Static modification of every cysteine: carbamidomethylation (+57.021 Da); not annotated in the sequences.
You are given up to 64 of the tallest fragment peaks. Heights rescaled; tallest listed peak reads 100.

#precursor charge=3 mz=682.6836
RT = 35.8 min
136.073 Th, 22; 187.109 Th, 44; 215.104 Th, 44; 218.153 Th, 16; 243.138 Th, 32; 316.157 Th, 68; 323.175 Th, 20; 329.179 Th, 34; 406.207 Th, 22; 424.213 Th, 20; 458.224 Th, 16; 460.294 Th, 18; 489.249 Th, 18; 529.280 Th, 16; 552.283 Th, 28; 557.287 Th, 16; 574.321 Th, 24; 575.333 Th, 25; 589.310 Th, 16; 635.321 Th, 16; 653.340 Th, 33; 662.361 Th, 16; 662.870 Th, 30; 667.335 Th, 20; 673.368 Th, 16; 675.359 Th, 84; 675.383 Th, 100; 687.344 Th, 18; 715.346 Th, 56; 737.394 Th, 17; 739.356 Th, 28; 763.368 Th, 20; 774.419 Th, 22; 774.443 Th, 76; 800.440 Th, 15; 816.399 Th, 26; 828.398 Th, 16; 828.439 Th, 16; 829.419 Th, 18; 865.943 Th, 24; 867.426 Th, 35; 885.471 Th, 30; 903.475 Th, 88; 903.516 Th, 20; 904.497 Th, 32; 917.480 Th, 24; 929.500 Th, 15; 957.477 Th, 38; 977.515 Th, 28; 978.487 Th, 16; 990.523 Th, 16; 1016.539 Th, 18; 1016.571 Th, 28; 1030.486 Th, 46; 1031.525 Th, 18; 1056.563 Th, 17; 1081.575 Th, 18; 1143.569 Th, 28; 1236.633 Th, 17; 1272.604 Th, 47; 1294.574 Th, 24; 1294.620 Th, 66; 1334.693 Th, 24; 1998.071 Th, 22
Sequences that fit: {"DVTPPQTAGYIEVTDLQAK": "almost certain"}
PTMs: none | Chemical formula: C90H144N22O32 | Theoretical neutral mass: 2045.0317 Da | Explained intensity: 40% | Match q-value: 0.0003 | From protein: von Willebrand factor A domain-containing protein 8 (Vwa8, Q8CC88) | Observed mass: 2045.029 Da | Residues the ladder does not order: D1-V2, P4-T7, D15-Q17, A18-K19
Assignments: 903.48 is y8, 675.36 is y6, 774.44 is y7, 1272.60 is b12, 1030.49 is b10, 187.11 is a2, 215.10 is b2, 867.43 is b9, 329.18 is y3-NH3, 885.47 is y8-H2O, 739.36 is b7, 1143.57 is b11, 1016.57 is y9, 574.32 is y5, 865.94 is y16^2+, 136.07 is Y immonium, 1236.63 is y11, 218.15 is y2, 458.22 is int TDLQ, 557.29 is y5-NH3

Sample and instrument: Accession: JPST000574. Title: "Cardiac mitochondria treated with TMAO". Taxon: Mus musculus. The sample: run type: fraction series; material: cardiac mitochondria; extract: SDS-PAGE in-gel tryptic digest. Peptides were produced with trypsin as the protease. Instrument used: TripleTOF 5600.